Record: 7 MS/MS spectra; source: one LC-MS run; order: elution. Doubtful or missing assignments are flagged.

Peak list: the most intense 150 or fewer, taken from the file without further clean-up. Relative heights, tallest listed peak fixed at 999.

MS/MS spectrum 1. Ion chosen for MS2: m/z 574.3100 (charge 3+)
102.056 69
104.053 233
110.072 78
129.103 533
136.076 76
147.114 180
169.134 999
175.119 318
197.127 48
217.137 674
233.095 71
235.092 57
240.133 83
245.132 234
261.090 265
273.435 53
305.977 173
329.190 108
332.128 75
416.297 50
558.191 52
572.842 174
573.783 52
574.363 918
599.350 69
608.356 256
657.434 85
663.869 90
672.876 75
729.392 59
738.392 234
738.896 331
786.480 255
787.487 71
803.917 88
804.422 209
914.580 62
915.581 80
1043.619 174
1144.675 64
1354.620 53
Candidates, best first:
#1 LMMEATEKEQLIKR selected as M+1 [firm]
PTMs: none | Calculated monoisotopic mass: 1718.9059 Da | Backbone bonds with an ion: 11 of 13 | Residues the ladder does not order: Q10-L11, I12-K13
Matched peaks:
217.137 → a(2)
738.896 → y(12)^2+ 13C
175.119 → y(1)
261.090 → ME internal
608.356 → y(10)^2+
786.480 → y(6)
245.132 → b(2)
738.392 → y(12)^2+
104.053 → Imm-M
804.422 → y(13)^2+ 13C
1043.619 → y(8)
663.869 → y(11)-H2O^2+
803.917 → y(13)^2+
657.434 → y(5)
915.581 → y(7) 13C
332.128 → MEA internal
672.876 → y(11)^2+
233.095 → ME-CO internal
787.487 → y(6) 13C
102.056 → Imm-E
599.350 → y(10)-H2O^2+
1144.675 → y(9)
914.580 → y(7)
729.392 → y(12)-H2O^2+
416.297 → y(3)

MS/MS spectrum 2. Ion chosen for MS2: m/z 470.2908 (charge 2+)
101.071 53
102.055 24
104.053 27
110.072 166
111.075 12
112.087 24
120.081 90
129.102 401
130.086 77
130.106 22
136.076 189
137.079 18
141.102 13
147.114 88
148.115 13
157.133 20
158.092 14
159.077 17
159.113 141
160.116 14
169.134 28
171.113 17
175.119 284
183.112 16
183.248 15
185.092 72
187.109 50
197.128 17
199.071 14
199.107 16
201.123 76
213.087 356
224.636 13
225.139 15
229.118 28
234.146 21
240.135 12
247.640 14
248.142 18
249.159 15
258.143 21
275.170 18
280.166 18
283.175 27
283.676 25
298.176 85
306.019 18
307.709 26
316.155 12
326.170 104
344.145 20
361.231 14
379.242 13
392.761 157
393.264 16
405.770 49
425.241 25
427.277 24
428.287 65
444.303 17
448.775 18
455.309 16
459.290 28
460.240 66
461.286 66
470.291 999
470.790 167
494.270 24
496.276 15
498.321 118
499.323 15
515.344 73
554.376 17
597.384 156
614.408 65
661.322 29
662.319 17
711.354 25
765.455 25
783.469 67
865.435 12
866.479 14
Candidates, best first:
#1 [+26.0157]-EGIVALRR [good]
PTMs: an acetaldehyde adduct on the N-terminus | Calculated monoisotopic mass: 938.5661 Da | Backbone bonds with an ion: 6 of 7 | Residues the ladder does not order: L6-R7
Matched peaks:
470.291 → prec^2+
213.087 → b(2)
175.119 → y(1)
470.790 → prec^2+ 13C
392.761 → y(7)^2+
597.384 → y(5)-NH3
498.321 → y(4)-NH3
326.170 → b(3)
298.176 → a(3)
515.344 → y(4)
185.092 → a(2)
461.286 → prec-H2O^2+
614.408 → y(5)
307.709 → y(5)^2+
765.455 → b(7)
425.241 → b(4)
427.277 → y(3)-NH3
102.055 → Imm-E
112.087 → Imm-R-NH3
171.113 → GI internal
444.303 → y(3)
393.264 → y(7)^2+ 13C
496.276 → b(5)
499.323 → y(4)-NH3 13C
158.092 → y(1)-NH3

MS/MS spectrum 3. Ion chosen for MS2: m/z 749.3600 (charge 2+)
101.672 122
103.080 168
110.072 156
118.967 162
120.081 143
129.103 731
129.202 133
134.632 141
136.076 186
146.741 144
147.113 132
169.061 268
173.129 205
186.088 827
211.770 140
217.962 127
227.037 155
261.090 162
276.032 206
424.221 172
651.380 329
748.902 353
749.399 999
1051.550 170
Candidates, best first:
#1 GQMEVWDVKNYK selected as M+1 [good]
PTMs: none | Calculated monoisotopic mass: 1495.7129 Da | Backbone bonds with an ion: 5 of 11 | Residues the ladder does not order: G1-Q2, M3-E4, V5-D7, V8-K9, N10-Y11
Matched peaks:
186.088 → b(2)
129.103 → y(1)-H2O
651.380 → y(5)
169.061 → b(2)-NH3
136.076 → Imm-Y
424.221 → y(3)
1051.550 → y(8)
261.090 → ME internal
147.113 → y(1)

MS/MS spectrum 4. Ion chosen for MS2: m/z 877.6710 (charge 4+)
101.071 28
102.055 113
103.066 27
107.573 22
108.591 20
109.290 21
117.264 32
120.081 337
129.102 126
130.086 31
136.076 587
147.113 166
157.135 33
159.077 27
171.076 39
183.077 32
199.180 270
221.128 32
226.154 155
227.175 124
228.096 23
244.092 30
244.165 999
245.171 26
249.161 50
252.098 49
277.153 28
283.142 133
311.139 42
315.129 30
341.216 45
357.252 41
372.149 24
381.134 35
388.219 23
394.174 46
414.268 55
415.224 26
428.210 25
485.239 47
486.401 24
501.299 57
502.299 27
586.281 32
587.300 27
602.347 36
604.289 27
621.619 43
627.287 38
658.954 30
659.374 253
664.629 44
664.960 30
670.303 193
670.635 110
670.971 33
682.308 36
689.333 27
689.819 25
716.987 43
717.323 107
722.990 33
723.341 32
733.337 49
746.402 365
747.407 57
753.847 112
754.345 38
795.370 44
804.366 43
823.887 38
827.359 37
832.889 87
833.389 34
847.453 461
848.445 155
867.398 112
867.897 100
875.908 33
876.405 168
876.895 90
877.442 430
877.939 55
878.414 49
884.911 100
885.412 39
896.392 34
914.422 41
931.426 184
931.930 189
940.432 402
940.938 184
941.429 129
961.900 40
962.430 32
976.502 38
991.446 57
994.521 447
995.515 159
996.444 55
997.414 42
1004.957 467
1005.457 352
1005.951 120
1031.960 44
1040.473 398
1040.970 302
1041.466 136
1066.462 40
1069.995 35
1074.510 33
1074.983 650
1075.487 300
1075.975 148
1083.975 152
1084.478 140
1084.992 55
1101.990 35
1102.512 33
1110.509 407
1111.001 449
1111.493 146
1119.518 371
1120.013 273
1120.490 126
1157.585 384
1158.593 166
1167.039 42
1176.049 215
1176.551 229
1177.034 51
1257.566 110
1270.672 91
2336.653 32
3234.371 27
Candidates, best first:
#1 LLNE[+14.0157]ASTTHHC[+57.0215]VETGSQEASAIYFTSGTSGLPK [fair]
#2 LLNEASTTHHC[+57.0215]VE[+14.0157]TGSQEASAIYFTSGTSGLPK [speculative]
Positional isomers that this scan does not fully resolve.
Matched peaks (first sequence):
244.165 → y(2)
1074.983 → b(20)-H2O^2+
136.076 → Imm-Y
1004.957 → b(18)^2+
847.453 → y(9)
1111.001 → b(21)-H2O^2+ 13C
994.521 → y(10)
1110.509 → b(21)-H2O^2+
940.432 → b(17)^2+
1040.473 → b(19)^2+
1157.585 → y(11)
1119.518 → b(21)^2+
746.402 → y(8)
1005.457 → b(18)^2+ 13C
120.081 → Imm-F
1040.970 → b(19)^2+ 13C
1075.487 → b(20)-H2O^2+ 13C
1120.013 → b(21)^2+ 13C
199.180 → a(2)
659.374 → y(7)
1176.551 → b(22)^2+ 13C
1176.049 → b(22)^2+
670.303 → b(18)^3+
931.930 → b(17)-H2O^2+ 13C
931.426 → b(17)-H2O^2+
940.938 → b(17)^2+ 13C
147.113 → y(1)
1158.593 → y(11) 13C
226.154 → y(2)-H2O
1083.975 → b(20)^2+
1084.478 → b(20)^2+ 13C
1041.466 → b(19)^2+ 13C2
283.142 → YF-CO internal
129.102 → y(1)-H2O
227.175 → b(2)
1005.951 → b(18)^2+ 13C2
102.055 → Imm-E
753.847 → b(13)^2+
867.398 → b(16)-H2O^2+
1257.566 → b(23)^2+
670.635 → b(18)^3+ 13C
867.897 → b(16)-H2O^2+ 13C
1270.672 → y(12)
832.889 → b(15)^2+
747.407 → y(8) 13C
501.299 → y(5)
414.268 → y(4)
996.444 → b(18)-NH3^2+
249.161 → IY-CO internal
341.216 → b(3)
795.370 → b(14)-H2O^2+
1031.960 → b(19)-NH3^2+
804.366 → b(14)^2+
311.139 → YF internal
1167.039 → b(22)-H2O^2+
357.252 → y(3)
976.502 → y(10)-H2O
823.887 → b(15)-H2O^2+
627.287 → b(17)^3+
754.345 → b(13)^2+ 13C
602.347 → y(6)
833.389 → b(15)^2+ 13C
670.971 → b(18)^3+ 13C2
722.990 → b(20)^3+
130.086 → y(1)-NH3
277.153 → IY internal
101.071 → Imm-Q
689.333 → b(12)^2+
502.299 → y(5) 13C
159.077 → AS internal
415.224 → y(9)-H2O^2+
245.171 → y(2) 13C

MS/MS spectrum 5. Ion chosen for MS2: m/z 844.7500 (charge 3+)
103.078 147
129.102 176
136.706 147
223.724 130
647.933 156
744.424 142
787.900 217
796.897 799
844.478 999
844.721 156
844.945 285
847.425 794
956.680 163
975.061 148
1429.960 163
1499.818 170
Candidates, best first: none found

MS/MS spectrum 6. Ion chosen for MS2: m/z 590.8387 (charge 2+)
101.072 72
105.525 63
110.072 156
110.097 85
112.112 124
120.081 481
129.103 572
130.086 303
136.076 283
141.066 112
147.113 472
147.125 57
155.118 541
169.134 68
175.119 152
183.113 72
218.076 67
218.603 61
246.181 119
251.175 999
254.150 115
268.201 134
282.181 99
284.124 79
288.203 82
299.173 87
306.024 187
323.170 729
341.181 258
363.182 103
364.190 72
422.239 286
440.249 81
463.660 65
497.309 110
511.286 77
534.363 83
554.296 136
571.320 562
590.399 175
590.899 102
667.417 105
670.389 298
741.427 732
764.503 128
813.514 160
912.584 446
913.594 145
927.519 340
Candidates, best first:
#1 [+26.0157]-GGLSVAVPGEIR [good]
PTMs: an acetaldehyde adduct on the N-terminus | Calculated monoisotopic mass: 1179.6612 Da | Backbone bonds with an ion: 8 of 11 | Residues the ladder does not order: G1-G2, P8-E10
Matched peaks:
741.427 → y(7)
323.170 → b(4)-H2O
571.320 → y(5)
927.519 → y(9)
670.389 → y(6)
422.239 → b(5)-H2O
341.181 → b(4)
175.119 → y(1)
554.296 → y(5)-NH3
254.150 → b(3)
141.066 → b(2)
288.203 → y(2)
440.249 → b(5)
284.124 → PGE internal
511.286 → b(6)

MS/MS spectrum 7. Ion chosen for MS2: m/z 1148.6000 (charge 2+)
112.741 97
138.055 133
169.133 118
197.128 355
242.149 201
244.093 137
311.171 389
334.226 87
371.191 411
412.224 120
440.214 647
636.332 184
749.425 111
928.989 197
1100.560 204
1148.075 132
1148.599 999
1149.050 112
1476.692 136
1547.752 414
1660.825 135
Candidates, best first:
#1 [+26.0157]-VANEPVLAFTQGSPERDALQK [tentative]
Matched peaks:
1148.599 → prec^2+
440.214 → b(4)
1547.752 → y(14)
311.171 → b(3)
197.128 → b(2)
1100.560 → y(10)
242.149 → LQ internal
928.989 → y(17)^2+
636.332 → b(6)
244.093 → NE internal
1660.825 → y(15)
169.133 → a(2)
749.425 → b(7)

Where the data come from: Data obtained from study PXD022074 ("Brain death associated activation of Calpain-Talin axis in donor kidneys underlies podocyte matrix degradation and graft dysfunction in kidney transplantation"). The material is from Homo sapiens. Conditions of this sample: run type: fraction series; material: kidney cortex biopsy, pooled; fraction: gel slice 12. The digestion used trypsin. The spectra were recorded on Q Exactive HF.